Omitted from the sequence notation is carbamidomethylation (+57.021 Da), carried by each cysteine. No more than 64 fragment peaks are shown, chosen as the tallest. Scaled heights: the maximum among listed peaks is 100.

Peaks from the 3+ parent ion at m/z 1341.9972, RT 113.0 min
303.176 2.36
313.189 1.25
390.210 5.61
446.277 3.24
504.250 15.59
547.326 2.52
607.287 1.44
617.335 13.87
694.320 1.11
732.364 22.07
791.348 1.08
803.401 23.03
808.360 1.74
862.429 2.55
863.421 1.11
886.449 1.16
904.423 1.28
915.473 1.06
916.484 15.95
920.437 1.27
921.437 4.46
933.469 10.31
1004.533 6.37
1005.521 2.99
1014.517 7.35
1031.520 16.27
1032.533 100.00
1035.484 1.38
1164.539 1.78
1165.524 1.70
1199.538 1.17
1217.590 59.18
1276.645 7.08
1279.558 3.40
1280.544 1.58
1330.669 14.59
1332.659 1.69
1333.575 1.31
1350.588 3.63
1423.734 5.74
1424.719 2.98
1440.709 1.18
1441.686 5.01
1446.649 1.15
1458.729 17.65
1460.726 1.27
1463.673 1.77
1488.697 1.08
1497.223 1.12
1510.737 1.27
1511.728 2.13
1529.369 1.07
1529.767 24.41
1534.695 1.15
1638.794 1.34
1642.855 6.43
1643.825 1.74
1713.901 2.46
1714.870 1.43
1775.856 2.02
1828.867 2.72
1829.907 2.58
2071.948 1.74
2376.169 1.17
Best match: KGFITGEEAVPFFSQSNLNEDALAQIWDLADINSAGR - 0.99
Precursor error: +1.2 ppm; Cleavages seen: 25 of 36; Source protein: EDE1 protein (SMACR_08160, A0A8S8ZCT8); Location: 320-356; Protein's organism: Sordaria macrospora; Precursor neutral mass: 4022.970 Da
Interpreted peaks:
303.176 → y3
390.210 → y4
504.250 → y5
617.335 → y6
732.364 → y7
803.401 → y8
916.484 → y9
1031.520 → y10
1217.590 → y11
1330.669 → y12
1458.729 → y13
1529.767 → y14
1642.855 → y15
1713.901 → y16
446.277 → b4
547.326 → b5
862.429 → b8
933.469 → b9
1032.533 → b10
1276.645 → b12
1423.734 → b13
1510.737 → b14
1638.794 → b15
863.421 → b16++
920.437 → b17++
1497.223 → b27++
1440.709 → y13-H2O
1441.686 → y13-NH3
915.473 → b9-H2O
1014.517 → b10-H2O
1488.697 → b27-NH3++
1004.533 → a10
313.189 → int(LAQ)
607.287 → int(PFFSQ)
694.320 → int(PFFSQS)
1511.728 → b14 iso1

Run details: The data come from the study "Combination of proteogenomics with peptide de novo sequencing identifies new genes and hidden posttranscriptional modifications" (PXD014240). Biological source: Sordaria macrospora. Conditions of this sample: strain: R19027 (wild type); genotype: wild type; genome: PRJNA391581; material: mycelium; time: 7 days; medium: BMM liquid medium; method: trypsin digestion, pH 8. Peptides were produced with trypsin as the protease.